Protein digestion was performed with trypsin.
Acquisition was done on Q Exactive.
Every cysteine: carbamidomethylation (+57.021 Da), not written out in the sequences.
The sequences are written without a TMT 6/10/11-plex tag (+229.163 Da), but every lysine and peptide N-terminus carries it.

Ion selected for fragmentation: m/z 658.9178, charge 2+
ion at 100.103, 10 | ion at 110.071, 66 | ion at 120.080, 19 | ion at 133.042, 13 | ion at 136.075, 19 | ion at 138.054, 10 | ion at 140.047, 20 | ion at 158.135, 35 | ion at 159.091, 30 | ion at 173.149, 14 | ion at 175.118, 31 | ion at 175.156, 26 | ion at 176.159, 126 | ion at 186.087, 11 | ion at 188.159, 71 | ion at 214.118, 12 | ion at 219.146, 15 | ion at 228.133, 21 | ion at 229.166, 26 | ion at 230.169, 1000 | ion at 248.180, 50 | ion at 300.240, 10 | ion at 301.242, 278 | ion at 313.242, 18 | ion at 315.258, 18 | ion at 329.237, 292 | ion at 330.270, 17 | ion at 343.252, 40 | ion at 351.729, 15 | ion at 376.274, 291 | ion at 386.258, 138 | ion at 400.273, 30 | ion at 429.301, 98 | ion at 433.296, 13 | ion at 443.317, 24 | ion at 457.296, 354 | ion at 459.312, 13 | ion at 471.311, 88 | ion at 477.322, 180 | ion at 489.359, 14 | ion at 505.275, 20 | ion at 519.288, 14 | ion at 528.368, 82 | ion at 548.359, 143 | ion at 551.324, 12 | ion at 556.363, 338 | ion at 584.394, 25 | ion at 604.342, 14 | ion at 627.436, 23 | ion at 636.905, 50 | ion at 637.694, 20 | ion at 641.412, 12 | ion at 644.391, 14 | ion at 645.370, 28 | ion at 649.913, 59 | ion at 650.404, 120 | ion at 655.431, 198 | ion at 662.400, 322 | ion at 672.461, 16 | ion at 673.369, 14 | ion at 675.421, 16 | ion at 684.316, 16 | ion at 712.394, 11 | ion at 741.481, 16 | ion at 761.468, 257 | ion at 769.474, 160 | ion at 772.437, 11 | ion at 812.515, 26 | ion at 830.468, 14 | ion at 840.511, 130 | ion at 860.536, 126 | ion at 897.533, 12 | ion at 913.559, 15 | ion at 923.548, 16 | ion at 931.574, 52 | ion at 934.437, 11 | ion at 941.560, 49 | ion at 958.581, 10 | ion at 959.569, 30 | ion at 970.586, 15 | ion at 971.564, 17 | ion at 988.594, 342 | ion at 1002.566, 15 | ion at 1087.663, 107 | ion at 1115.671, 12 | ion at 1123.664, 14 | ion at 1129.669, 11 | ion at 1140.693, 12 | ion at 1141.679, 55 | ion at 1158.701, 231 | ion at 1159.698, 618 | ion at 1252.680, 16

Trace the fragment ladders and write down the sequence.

The precursor sits at m/z 658.9178 with charge 2+, so the neutral mass is 1315.821 Da.

y series, read from the C-terminus, beginning at water plus a proton (19.018):
y1 376.274: +357.256 = K(+229.16)
y2 477.322: +101.048 = T
y3 548.359: +71.037 = A
y4 662.400: +114.041 = N
y5 761.468: +99.068 = V
y6 860.536: +99.068 = V
y7 931.574: +71.038 = A
y8 988.594: +57.020 = G
Intact peptide (MH+) less the final y ion: 328.23 = V with the terminal +229.16

b ions, from the N-terminus, starting at a proton (1.007):
b1 329.237: +328.230 = V with the terminal +229.16
b2 386.258: +57.021 = G
b3 457.296: +71.038 = A
b4 556.363: +99.067 = V
b5 655.431: +99.068 = V
b6 769.474: +114.043 = N
b7 840.511: +71.037 = A
b8 941.560: +101.049 = T
Step from the last b ion to MH+ less water: 357.26 = K(+229.16)

Match = VGAVVNATK, mass (calc.) = 1315.823 Da.

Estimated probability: 99%
Interpreted peaks:
cleaved tag	230.169
b(3)+	457.296
y(8)+	988.594
b(4)+	556.363
y(4)+	662.400
b(1)+	329.237
y(1)+	376.274
a(1)+	301.242
y(5)+	761.468
b(5)+	655.431
y(2)+	477.322
b(6)+	769.474
y(3)+	548.359
b(2)+	386.258
b(7)+	840.511
y(6)+	860.536
precursor-NH3++	650.404
a(3)+	429.301
a(4)+	528.368
precursor-H2O++	649.913
y(7)+	931.574
b(8)+	941.560
y(4)-NH3+	645.370
a(7)+	812.515
a(5)+	627.436
int(GAV)	228.133
y(8)-NH3+	971.564
b(8)-H2O+	923.548
a(6)+	741.481
y(8)-H2O+	970.586
y(7)-H2O+	913.559
y(4)-H2O+	644.391
y(2)-H2O+	459.312
int(VN)	214.118
int(NA)	186.087